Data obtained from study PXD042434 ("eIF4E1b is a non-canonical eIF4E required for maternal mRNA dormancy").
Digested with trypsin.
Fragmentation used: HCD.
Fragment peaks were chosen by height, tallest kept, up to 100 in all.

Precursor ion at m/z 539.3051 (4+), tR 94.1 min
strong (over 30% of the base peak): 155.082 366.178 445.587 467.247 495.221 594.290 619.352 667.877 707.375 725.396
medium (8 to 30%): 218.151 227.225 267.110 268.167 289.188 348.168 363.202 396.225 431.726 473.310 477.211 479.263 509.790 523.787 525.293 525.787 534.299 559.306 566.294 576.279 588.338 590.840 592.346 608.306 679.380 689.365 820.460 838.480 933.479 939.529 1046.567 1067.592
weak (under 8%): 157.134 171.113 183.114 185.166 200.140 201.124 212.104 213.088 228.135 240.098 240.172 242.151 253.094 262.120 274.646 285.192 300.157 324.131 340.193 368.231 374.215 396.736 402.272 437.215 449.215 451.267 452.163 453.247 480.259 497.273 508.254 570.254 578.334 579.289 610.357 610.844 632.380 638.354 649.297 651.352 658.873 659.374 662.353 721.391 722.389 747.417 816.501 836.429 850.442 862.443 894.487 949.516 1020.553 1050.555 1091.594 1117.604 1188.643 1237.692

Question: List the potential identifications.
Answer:
  EVHEVLLPGLQTLHDALAAK - almost certain

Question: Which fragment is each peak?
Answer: 155.082 internal PG | 171.113 internal GL | 200.140 y2-H2O | 201.124 a2 | 218.151 y2 | 242.151 internal LQ | 253.094 internal HD | 267.110 internal HE | 268.167 internal LPG | 289.188 y3 | 300.157 internal DAL | 324.131 internal HDA | 348.168 b3-H2O | 363.202 y7(2+) | 366.178 b3 | 396.225 internal PGLQ | 402.272 y4 | 437.215 internal LHDA | 445.587 y13(3+) | 473.310 y5 | 477.211 b4-H2O | 479.263 internal HEVL | 480.259 internal QTLH | 495.221 b4 | 497.273 internal PGLQT | 525.293 y10-H2O(2+) | 525.787 y10-NH3(2+) | 534.299 y10(2+) | 566.294 a5 | 576.279 b5-H2O | 588.338 y6 | 590.840 y11(2+) | 594.290 b5 | 610.357 internal PGLQTL | 619.352 y12(2+) | 667.877 y13(2+) | 679.380 a6 | 689.365 b6-H2O | 707.375 b6 | 725.396 y7 | 820.460 b7 | 838.480 y8 | 939.529 y9 | 1050.555 y10-NH3 | 1067.592 y10 | 1237.692 y12

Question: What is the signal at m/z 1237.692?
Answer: m/z 1237.692 represents y12, namely the last 12 residues (GLQTLHDALAAK), charge 1+.

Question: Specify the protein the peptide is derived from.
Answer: Fumarate hydratase, mitochondrial (fh, Q7SX99), residues 201 to 220.

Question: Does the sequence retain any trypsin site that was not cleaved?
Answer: None were missed.

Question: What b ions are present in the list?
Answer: b3, b4, b5, b6 and b7.